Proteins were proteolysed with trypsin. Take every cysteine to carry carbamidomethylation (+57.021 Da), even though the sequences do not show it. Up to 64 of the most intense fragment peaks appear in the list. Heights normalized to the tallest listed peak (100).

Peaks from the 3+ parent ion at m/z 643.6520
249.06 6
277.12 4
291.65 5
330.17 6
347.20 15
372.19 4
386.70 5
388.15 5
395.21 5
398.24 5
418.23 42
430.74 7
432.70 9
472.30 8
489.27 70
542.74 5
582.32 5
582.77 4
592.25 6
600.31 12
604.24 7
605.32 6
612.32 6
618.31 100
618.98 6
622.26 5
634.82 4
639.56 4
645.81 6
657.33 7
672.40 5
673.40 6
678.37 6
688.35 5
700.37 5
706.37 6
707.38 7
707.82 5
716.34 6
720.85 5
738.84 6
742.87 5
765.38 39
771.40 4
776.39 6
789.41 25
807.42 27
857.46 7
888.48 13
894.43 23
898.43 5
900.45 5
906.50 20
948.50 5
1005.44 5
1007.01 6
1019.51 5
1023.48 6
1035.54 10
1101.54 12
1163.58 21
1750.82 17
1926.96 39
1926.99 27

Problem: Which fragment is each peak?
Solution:
ion	m/z
y(3)	347.20
y(4)	418.23
y(5)	489.27
y(6)	618.31
y(7)	765.38
y(8)	894.43
y(9)	1023.48
b(5)	605.32
b(6)	706.37
b(7)	807.42
b(8)	906.50
b(9)	1035.54
b(12)++	720.85
y(6)-H2O	600.31
y(9)-H2O	1005.44
b(6)-H2O	688.35
b(7)-H2O	789.41
b(7)-H2O++	395.21
b(8)-H2O	888.48
a(6)	678.37
int(EF)	277.12
int(TVE)	330.17

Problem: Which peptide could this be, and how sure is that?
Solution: SEFKLTTVEEFEAATAR [99%]

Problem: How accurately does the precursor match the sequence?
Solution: theoretical_mz=643.6582; error=-9.6 ppm.